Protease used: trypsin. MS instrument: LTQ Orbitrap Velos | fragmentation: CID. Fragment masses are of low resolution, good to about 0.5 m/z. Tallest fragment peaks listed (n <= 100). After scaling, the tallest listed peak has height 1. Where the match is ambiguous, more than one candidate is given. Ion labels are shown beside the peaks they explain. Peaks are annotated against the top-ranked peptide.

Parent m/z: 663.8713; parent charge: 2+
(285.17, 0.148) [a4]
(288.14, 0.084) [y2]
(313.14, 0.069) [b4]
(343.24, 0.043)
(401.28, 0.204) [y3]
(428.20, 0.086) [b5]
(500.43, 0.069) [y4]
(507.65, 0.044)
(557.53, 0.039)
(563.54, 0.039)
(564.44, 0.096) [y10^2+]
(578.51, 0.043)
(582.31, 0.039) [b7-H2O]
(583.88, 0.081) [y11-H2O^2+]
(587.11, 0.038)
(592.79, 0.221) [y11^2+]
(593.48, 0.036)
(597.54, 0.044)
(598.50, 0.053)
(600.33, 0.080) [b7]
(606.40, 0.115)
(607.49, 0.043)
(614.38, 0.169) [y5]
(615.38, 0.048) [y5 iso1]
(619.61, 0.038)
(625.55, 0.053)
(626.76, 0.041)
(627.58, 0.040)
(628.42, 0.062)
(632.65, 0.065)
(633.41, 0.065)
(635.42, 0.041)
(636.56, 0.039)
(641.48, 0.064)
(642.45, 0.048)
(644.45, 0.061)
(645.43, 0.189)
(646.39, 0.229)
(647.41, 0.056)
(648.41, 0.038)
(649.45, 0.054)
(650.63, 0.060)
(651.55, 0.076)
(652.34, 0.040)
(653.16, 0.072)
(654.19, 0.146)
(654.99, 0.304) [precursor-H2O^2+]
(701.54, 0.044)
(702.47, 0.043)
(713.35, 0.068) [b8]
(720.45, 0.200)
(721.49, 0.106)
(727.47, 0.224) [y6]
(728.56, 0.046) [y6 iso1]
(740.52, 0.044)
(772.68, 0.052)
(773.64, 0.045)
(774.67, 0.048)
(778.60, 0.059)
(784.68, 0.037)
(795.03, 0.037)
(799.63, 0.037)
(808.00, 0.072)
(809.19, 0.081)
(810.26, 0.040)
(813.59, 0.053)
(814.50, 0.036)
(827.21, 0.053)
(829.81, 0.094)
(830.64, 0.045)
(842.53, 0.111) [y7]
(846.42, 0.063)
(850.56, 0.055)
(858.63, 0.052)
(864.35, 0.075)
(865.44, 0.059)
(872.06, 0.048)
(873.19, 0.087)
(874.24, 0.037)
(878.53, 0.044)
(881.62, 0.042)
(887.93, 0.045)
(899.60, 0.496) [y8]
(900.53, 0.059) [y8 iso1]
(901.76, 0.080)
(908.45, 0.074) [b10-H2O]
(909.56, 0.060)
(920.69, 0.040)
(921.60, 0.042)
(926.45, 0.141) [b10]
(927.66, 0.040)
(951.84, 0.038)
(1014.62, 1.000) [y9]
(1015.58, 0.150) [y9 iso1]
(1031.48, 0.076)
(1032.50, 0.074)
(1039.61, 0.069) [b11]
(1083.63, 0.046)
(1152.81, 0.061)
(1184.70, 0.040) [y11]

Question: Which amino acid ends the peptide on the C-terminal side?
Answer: The residue is arginine (R).

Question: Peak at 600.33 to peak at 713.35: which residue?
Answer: Gap 113.02: leucine or isoleucine (L/I), residue mass 113.08.

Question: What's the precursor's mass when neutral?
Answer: Applying (m/z − 1.00728) × 2 yields 1325.728 Da.

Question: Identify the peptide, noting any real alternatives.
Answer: AAGIDGDLNVLLR (firm)

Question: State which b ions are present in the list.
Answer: b4, b5, b7, b8, b10 and b11.

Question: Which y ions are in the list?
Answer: y2, y3, y4, y5, y6, y7, y8, y9, y10 and y11.

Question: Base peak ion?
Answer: The annotation at m/z 1014.62 is y9, which stands for the last 9 residues (DGDLNVLLR), charge 1+.

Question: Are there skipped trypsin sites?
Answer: The peptide contains none.